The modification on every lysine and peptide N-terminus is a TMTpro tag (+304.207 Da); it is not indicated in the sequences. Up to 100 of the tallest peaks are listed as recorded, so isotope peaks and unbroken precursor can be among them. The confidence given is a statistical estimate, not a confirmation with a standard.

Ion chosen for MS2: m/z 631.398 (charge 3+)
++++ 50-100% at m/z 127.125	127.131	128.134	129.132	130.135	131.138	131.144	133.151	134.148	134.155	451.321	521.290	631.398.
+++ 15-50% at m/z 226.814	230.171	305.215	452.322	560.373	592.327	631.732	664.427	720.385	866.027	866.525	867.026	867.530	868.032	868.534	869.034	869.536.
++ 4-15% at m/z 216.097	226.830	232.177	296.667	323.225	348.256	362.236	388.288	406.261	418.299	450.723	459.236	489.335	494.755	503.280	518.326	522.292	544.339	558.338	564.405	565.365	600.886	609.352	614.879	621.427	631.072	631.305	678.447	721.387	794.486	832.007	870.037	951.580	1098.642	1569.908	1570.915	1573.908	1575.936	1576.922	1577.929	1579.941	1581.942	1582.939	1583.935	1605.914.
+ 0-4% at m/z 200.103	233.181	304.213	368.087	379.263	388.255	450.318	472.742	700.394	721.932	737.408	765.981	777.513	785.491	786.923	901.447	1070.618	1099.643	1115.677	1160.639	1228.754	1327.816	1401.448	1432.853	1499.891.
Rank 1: GKFSSIVNK
Confidence in the match: 99%
Modifications: only the fixed ones; Formula: C68[13C]21H149N15[15N]6O22; Theoretical neutral mass: 1891.1713 Da; Share of listed intensity explained: 57%; Cleavages seen: 7 of 8; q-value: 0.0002; Taxon: Bdellovibrio bacteriovorus; Neutral mass: 1891.172 Da; Order not shown by the fragments: none
Ions assigned: 451.32 = y1+, 565.37 = y2+, 664.43 = y3+, 777.51 = y4+, 951.58 = y6+, 1098.64 = y7+, 765.98 = y8++, 362.24 = b1+, 1115.68 = b5+, 558.34 = b5++, 1228.75 = b6+, 614.88 = b6++, 1327.82 = b7+, 631.40 = p+++, 305.22 = cleaved tag, 127.13 = reporter ion, 127.13 = reporter ion, 128.13 = reporter ion, 129.13 = reporter ion, 130.14 = reporter ion, 131.14 = reporter ion, 131.14 = reporter ion, 133.15 = reporter ion, 134.15 = reporter ion, 134.16 = reporter ion, 452.32 = y1+ iso1, 631.73 = p+++ iso1, 1099.64 = y7+ iso1

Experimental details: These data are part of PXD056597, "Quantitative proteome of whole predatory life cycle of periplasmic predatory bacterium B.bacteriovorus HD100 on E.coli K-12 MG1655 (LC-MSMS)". This one is from Bdellovibrio bacteriovorus HD100. The sample was digested using trypsin. Note that the instrument was Orbitrap Fusion Lumos.